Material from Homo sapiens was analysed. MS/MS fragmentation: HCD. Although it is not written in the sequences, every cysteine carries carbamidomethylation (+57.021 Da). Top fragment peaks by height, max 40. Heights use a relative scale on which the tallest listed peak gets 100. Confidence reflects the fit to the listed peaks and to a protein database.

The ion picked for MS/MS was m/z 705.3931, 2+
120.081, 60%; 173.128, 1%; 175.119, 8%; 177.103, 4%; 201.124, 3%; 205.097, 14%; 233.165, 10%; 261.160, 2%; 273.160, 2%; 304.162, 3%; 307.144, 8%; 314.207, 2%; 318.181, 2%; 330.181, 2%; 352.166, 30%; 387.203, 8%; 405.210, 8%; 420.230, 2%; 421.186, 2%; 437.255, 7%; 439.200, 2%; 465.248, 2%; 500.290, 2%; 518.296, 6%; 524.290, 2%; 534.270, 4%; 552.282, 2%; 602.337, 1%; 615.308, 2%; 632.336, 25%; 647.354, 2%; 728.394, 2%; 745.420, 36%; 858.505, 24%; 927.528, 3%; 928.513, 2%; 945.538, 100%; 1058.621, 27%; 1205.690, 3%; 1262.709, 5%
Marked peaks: 120.081 [immonium F], 173.128 [internal IS-28], 175.119 [y1], 177.103 [a2], 201.124 [internal IS], 205.097 [b2], 233.165 [internal FI-28], 261.160 [internal FI], 304.162 [y2], 314.207 [internal ISL], 318.181 [internal GFI], 352.166 [b3], 387.203 [y3-18], 405.210 [y3], 437.255 [a4], 465.248 [b4], 518.296 [y4], 524.290 [a5], 534.270 [b5-18], 552.282 [b5], 615.308 [y5-17], 632.336 [y5], 647.354 [b6-18], 728.394 [y6-17], 745.420 [y6], 858.505 [y7], 927.528 [y8-18], 928.513 [y8-17], 945.538 [y8], 1058.621 [y9], 1205.690 [y10], 1262.709 [y11]
Likeliest peptide: FGFISLLNLTER
Posterior probability: 0.99
Next best: -
Modified residues: none | Formula: C66H104N16O18 | Monoisotopic mass: 1408.7715 Da | Mass error: +0.1 ppm | Intensity explained: 95% | Bond coverage: 11 of 11 | Protein match: BRCA2 and CDKN1A-interacting protein (BCCIP, Q9P287) | Species: Homo sapiens | Precursor neutral mass: 1408.772 Da | Residues the ladder does not order: none